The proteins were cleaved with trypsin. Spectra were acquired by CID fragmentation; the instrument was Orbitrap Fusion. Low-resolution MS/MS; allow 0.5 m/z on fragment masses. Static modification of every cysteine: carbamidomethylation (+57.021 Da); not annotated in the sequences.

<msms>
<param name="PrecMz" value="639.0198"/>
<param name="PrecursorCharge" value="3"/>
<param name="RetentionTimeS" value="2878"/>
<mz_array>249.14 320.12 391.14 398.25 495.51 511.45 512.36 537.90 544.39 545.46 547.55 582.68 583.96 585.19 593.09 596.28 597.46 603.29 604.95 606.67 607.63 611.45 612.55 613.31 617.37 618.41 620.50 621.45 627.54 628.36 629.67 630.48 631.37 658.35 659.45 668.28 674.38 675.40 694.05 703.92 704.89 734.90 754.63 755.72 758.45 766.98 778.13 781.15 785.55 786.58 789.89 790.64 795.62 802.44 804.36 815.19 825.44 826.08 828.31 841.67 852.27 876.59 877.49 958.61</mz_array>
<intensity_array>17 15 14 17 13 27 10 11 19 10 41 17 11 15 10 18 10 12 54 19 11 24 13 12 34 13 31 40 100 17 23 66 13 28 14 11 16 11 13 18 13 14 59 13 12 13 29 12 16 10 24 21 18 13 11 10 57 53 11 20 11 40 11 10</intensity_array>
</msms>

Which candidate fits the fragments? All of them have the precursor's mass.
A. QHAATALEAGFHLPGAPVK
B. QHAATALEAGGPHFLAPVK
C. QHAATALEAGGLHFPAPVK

C.

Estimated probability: 99%
Peak assignments: y5 at 511.45 | y5 13C at 512.36 | y11++ at 547.55 | b13-H2O++ at 620.50 | b13++ at 629.67 | y6 at 658.35 | y6 13C at 659.45 | y14++ at 703.92 | y15++ at 754.63 | y7 at 795.62 | y17++ at 825.44